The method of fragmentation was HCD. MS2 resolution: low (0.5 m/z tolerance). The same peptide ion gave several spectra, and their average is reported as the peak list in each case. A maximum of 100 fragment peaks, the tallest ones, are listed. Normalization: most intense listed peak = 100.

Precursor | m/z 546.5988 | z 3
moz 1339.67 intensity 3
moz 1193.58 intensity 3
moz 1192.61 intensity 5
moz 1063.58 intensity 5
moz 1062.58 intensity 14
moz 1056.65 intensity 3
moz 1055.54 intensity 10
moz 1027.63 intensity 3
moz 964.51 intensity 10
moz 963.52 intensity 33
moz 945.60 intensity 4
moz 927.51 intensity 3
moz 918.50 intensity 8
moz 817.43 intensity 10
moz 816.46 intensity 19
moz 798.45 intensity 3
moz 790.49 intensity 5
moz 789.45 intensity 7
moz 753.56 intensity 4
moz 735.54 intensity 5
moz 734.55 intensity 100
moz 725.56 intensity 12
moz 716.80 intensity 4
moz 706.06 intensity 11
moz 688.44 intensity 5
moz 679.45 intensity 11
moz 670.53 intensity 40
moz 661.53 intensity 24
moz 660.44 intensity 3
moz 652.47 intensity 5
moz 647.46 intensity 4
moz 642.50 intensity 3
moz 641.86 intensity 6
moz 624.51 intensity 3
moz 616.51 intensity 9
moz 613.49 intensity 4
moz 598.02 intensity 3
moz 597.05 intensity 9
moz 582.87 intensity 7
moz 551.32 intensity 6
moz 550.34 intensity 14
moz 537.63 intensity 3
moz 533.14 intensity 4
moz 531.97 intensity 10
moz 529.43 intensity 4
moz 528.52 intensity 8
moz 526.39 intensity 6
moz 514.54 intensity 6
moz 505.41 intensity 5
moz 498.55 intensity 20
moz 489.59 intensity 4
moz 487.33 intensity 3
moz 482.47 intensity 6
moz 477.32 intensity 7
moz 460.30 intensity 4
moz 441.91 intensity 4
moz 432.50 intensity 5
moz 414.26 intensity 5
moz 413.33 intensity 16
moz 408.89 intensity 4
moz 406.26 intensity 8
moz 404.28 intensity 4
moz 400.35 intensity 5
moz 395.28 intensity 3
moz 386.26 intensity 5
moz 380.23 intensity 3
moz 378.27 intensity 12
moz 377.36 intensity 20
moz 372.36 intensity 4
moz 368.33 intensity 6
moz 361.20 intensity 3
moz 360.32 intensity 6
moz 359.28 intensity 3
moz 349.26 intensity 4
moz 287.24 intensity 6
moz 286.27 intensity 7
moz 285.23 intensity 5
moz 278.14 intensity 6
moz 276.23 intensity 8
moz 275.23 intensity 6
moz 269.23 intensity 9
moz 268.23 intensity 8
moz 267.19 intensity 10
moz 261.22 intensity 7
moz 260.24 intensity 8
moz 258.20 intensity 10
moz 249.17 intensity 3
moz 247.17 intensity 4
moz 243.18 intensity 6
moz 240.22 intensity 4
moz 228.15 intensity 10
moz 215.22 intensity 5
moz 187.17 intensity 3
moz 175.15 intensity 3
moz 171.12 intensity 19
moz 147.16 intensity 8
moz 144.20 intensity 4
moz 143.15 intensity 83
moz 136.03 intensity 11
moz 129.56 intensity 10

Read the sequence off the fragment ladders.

Since the precursor at m/z 546.5988 has charge 3+, its neutral mass is 1636.775 Da.

Here is the y series, read from the C-terminus and starting from water plus a proton (19.018):
y1 147.16: +128.14 = K/Q
y2 276.23: +129.07 = E
y4 550.34: +274.11 = possibly H + H
y5 679.45: +129.11 = E
y6 816.46: +137.01 = H
y7 963.52: +147.06 = F
y8 1062.58: +99.06 = V
y(n) 1339.67: +277.09 = tentatively N + Y, order unknown
Step from the final y ion to the whole peptide (MH+): 298.11 = an unresolved gap

b series (read from the N-terminus; start 1.007, a proton):
b2 171.12: +170.11 = tentatively A + V, or G + L/I, order unknown
b3 228.15: +57.03 = G

Joining the ladders at b 228.15 and y 1339.67: 70.97 = A

So far the sequence reads [170.11 Da]GA[277.09 Da]VFHE[274.11 Da]E(K/Q), with masses in place of the unread parts.

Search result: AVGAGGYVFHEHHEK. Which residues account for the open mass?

AV weighs 170.106, for the gap of 170.11.
GGY weighs 277.106, for the gap of 277.09.
HH weighs 274.118, for the gap of 274.11.
Total: 1636.775 Da calculated, 1636.775 Da from the precursor.

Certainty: near certain
Fragment annotation:
  136.03 immonium Y
  143.15 a2
  147.16 y1
  171.12 b2
  228.15 b3
  258.20 y2-H2O
  276.23 y2
  413.33 y3 or b6
  482.47 y7^2+
  531.97 y8^2+
  550.34 y4
  551.32 y4 iso1
  641.86 y10^2+
  661.53 y11-H2O^2+
  670.53 y11^2+
  679.45 y5
  706.06 y12^2+
  725.56 y13-H2O^2+
  734.55 y13^2+
  798.45 y6-H2O
  816.46 y6
  817.43 y6 iso1
  963.52 y7
  964.51 y7 iso1
  1062.58 y8
  1063.58 y8 iso1
  1339.67 y11